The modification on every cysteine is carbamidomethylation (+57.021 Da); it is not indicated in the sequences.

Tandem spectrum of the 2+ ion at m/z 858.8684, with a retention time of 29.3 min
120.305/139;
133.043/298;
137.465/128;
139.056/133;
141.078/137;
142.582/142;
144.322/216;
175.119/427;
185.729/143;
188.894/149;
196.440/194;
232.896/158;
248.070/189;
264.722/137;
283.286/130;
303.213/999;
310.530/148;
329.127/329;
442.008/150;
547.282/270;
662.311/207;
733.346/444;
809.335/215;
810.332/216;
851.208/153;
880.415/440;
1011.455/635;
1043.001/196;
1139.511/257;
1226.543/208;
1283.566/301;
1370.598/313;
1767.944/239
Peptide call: VSCSGSQMFADEDKR [very strong, 99%]
Molecular formula: C68H109N21O27S2
Calculated mass: 1715.7243 Da
Error: -1.2 ppm
Share of listed intensity explained: 66%
Bonds covered: 12 of 14
Organism: Sparus aurata
Peak labels: 175.119 [y1 +R]; 303.213 [y2 +K]; 547.282 [y4 +ED]; 662.311 [y5 +D]; 733.346 [y6 +A]; 880.415 [y7 +F]; 1011.455 [y8 +M]; 1139.511 [y9 +Q]; 1226.543 [y10 +S]; 1283.566 [y11 +G]; 1370.598 [y12 +S]; 809.335 [y14^2 +SC]; 329.127 [b3-H2O]; 248.070 [internal SC]; 133.043 [C(cam) immonium]

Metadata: Material from Sparus aurata was analysed. Proteins were digested with trypsin. Spectrometer: Q Exactive.